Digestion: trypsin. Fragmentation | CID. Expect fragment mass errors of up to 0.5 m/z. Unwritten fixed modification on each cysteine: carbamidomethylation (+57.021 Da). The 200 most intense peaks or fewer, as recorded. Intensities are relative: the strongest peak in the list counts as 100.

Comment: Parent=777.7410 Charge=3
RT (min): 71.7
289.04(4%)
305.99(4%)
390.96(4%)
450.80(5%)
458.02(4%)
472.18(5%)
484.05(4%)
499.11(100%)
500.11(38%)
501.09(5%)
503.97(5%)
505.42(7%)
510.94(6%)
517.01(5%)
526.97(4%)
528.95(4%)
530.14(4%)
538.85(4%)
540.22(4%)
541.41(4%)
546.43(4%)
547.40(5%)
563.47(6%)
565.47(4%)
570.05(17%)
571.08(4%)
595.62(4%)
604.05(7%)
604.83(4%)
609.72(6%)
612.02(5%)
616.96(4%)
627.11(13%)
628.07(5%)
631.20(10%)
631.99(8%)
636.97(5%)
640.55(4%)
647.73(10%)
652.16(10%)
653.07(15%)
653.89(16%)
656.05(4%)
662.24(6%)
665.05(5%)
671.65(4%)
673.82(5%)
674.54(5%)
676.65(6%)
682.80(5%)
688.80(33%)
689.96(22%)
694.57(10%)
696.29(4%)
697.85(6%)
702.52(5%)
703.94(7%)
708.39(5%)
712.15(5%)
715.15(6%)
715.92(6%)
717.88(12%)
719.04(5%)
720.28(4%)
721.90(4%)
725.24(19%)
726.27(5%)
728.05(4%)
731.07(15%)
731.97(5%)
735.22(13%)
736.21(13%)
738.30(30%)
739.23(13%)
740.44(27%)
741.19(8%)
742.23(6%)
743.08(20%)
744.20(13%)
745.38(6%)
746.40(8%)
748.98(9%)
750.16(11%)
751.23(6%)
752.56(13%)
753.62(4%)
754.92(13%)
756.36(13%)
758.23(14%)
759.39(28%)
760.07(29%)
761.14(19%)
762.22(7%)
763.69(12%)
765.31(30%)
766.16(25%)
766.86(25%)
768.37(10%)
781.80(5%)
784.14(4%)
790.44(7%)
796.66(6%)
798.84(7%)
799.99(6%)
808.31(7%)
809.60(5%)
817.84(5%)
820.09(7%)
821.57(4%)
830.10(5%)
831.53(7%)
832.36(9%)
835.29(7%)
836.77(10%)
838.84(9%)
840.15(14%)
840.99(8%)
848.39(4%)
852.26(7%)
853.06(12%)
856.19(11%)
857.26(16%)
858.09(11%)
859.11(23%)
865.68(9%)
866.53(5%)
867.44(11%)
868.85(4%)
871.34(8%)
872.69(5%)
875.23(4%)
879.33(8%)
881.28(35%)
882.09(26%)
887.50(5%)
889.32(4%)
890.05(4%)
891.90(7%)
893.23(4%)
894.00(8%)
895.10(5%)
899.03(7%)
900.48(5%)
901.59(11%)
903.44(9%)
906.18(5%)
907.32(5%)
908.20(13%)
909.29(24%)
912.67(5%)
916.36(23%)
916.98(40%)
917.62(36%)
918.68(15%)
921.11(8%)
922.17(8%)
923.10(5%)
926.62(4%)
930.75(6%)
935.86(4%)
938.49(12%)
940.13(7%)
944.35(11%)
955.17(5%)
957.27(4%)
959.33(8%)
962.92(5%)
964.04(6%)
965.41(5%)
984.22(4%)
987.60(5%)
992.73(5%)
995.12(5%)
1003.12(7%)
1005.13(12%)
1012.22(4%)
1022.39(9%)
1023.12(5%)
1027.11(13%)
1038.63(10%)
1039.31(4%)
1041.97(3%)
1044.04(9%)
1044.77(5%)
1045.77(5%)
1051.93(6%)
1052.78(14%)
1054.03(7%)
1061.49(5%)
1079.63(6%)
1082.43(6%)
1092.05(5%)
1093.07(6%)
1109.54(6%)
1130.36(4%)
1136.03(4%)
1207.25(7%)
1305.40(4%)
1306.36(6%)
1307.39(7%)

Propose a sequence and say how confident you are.
  FDYILNQQALVAVDNGAPINR | firm

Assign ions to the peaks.
289.04 [y(2)]; 499.11 [y(4)]; 500.11 [y(4) M+1]; 570.05 [y(5)]; 571.08 [y(5) M+1]; 627.11 [y(6)]; 628.07 [y(6) M+1]; 652.16 [b(5)]; 688.80 [b(12)++]; 738.30 [b(13)++]; 741.19 [y(7)]; 840.15 [y(16)++]; 853.06 [b(15)++]; 856.19 [y(8)]; 881.28 [b(16)++]; 916.98 [b(17)++]; 1022.39 [b(8)]

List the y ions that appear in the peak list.
y2, y4, y5, y6, y7, y8 and y16.

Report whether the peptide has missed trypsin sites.
No.

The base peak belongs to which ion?
mz=499.11; ion=y(4); description=the last 4 residues (PINR), charge 1+